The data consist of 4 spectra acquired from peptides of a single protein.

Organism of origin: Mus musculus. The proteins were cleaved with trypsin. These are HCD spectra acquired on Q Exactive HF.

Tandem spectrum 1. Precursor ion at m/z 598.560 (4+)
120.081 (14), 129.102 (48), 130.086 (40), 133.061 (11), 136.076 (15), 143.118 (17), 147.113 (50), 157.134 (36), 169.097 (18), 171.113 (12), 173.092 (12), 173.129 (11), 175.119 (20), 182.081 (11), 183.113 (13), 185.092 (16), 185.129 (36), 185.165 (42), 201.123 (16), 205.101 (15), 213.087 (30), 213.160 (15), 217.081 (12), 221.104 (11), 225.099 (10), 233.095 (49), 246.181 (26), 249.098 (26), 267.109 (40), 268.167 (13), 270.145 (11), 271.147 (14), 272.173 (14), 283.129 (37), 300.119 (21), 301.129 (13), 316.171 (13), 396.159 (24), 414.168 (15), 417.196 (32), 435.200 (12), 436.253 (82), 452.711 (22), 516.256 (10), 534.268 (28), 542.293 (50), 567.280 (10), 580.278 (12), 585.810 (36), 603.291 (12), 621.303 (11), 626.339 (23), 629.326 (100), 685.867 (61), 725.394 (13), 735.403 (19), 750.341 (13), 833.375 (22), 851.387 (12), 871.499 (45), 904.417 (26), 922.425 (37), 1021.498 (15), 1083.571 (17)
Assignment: EHPAVSETAVISSPDPSRGEVVK
Estimated confidence: 99%
Peak identities: y1-H2O (129.102); y1-NH3 (130.086); int. AV-CO (143.118); y1 (147.113); int. PA (169.097); int. AV (171.113); int. TA (173.092); y3^2+ (173.129); int. IS-H2O (183.113); int. SP (185.092); int. VI-CO (185.165); int. IS (201.123); int. PD (213.087); int. VI (213.160); int. SE (217.081); y2 (246.181); b2-H2O (249.098); b2 (267.109); int. PAV (268.167); int. SPD (300.119); b8-H2O^2+ (417.196); b4 (435.200); y8^2+ (436.253); b9-H2O^2+ (452.711); b5-H2O (516.256); b5 (534.268); y10^2+ (542.293); y11^2+ (585.810); b6-H2O (603.291); b6 (621.303); y12^2+ (629.326); y13^2+ (685.867); y14^2+ (735.403); b7 (750.341); b8-H2O (833.375); b8 (851.387); y8 (871.499); b9-H2O (904.417); b9 (922.425); b10 (1021.498); y10 (1083.571)

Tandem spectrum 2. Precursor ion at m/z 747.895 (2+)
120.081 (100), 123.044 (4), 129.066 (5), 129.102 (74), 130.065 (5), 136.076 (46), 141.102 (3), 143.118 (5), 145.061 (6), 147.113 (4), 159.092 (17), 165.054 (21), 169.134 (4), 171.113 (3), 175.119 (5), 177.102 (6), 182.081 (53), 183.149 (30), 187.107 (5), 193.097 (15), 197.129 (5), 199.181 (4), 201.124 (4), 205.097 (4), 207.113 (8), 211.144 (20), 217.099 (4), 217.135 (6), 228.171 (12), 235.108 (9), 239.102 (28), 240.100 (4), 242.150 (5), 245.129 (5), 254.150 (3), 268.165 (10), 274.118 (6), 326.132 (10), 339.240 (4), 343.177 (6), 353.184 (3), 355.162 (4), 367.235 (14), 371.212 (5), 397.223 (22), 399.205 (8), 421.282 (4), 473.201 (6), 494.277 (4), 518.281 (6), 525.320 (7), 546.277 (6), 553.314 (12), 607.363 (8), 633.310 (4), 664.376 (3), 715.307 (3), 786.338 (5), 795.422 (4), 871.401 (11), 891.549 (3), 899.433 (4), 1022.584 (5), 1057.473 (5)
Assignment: VKPIWPIGMFSGY
Estimated confidence: 99%
Peak identities: immonium F (120.081); immonium Y (136.076); int. IG-CO (143.118); int. SG (145.061); immonium W (159.092); int. IG (171.113); y1 (182.081); int. FS-CO (207.113); b2-NH3 (211.144); int. FS-H2O (217.099); b2 (228.171); int. FS (235.108); y2 (239.102); int. PIG (268.165); y3 (326.132); int. KPI (339.240); int. PIW (397.223); int. PIGM (399.205); b4-NH3 (421.282); y4 (473.201); int. PIWP (494.277); int. KPIW (525.320); int. PIGMF (546.277); b5-NH3 (607.363); int. PIGMFS (633.310); y8 (871.401); b8 (891.549); b9 (1022.584); y9 (1057.473)

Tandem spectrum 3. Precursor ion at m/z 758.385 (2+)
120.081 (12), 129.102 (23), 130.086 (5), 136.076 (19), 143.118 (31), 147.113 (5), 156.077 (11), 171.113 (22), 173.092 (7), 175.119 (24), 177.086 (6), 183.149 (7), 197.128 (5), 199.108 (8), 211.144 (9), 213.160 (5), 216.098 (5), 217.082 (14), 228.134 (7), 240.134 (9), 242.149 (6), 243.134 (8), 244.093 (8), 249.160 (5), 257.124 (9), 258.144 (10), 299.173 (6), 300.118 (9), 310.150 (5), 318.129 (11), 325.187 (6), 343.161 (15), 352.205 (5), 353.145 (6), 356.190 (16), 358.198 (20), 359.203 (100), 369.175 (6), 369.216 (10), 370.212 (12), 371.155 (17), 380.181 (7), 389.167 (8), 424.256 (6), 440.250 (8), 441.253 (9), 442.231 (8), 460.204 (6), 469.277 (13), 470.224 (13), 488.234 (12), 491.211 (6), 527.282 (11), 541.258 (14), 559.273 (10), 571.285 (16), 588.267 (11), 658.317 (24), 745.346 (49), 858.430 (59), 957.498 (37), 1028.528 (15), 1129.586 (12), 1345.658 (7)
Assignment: AVSETAVISSPDPSR
Estimated confidence: 99%
Peak identities: a2 (143.118); b2 (171.113); int. TA (173.092); y1 (175.119); int. VI (213.160); int. SE (217.082); b3-H2O (240.134); b3 (258.144); int. SPD (300.118); int. SET (318.129); y3 (359.203); b4-H2O (369.175); int. SETA (389.167); b5-H2O (470.224); b5 (488.234); b6-H2O (541.258); b6 (559.273); y5 (571.285); y6 (658.317); y7 (745.346); y8 (858.430); y9 (957.498); y10 (1028.528); y11 (1129.586); y13 (1345.658)

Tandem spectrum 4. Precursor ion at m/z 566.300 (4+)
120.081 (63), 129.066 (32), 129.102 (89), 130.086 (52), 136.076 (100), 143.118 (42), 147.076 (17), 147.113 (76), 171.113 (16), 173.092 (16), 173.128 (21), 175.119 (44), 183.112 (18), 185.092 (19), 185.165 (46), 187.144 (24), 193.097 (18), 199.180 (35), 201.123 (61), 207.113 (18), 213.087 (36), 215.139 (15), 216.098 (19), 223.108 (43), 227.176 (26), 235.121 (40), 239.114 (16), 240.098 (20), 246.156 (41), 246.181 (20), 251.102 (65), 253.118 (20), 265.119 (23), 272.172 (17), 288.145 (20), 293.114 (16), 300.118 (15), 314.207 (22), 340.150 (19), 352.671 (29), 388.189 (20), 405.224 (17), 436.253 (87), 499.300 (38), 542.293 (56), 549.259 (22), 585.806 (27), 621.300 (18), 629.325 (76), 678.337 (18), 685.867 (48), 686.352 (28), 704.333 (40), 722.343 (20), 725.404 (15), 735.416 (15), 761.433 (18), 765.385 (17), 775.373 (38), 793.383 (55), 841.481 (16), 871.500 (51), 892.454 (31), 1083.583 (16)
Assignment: HPAVSETAVISSPDPSRGEVVK
Estimated confidence: 99%
Peak identities: y1-H2O (129.102); y1-NH3 (130.086); int. AV-CO (143.118); y1 (147.113); int. AV (171.113); int. TA (173.092); y3^2+ (173.128); int. IS-H2O (183.112); int. SP (185.092); int. IS (201.123); int. PD (213.087); b2 (235.121); y2 (246.181); b3-H2O (288.145); int. SPD (300.118); b7-H2O^2+ (352.671); b8-H2O^2+ (388.189); b4 (405.224); y8^2+ (436.253); y10^2+ (542.293); y11^2+ (585.806); b6 (621.300); y12^2+ (629.325); y13^2+ (685.867); b7-H2O (704.333); b7 (722.343); a8 (765.385); b8-H2O (775.373); b8 (793.383); y8 (871.500); b9 (892.454); y10 (1083.583)

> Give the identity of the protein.
Acyl-coenzyme A synthetase ACSM2, mitochondrial (Acsm2, Q8K0L3).

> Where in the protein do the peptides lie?
VKPIWPIGMFSGY (415-427), EHPAVSETAVISSPDPSRGEVVK (485-507), HPAVSETAVISSPDPSRGEVVK (486-507), AVSETAVISSPDPSR (488-502).

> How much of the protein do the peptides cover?
Coverage = 36/575 residues = 6%.